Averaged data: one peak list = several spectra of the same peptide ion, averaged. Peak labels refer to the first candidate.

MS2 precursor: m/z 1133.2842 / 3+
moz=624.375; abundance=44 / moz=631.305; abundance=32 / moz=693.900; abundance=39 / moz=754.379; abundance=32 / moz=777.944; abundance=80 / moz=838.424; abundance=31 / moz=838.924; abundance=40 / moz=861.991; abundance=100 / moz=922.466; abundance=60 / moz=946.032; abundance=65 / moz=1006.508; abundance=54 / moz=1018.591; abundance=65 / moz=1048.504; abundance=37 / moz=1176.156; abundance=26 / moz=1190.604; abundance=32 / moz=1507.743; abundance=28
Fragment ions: 861.991 (y18^2); 777.944 (y16^2); 946.032 (y20^2); 1018.591 (y10); 922.466 (b19^2); 1006.508 (b21^2); 624.375 (y6); 838.924 (b17^2 isotope); 693.900 (y14^2); 1048.504 (b10); 754.379 (b15^2); 1190.604 (b25^2); 838.424 (b17^2); 1507.743 (b15)
Possible identities:
#1 LQVADNAAHQPPPPAPAPAPAPSLAPTPVPAALPR (0.60)

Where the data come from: Source species: Zea mays. These are CID spectra.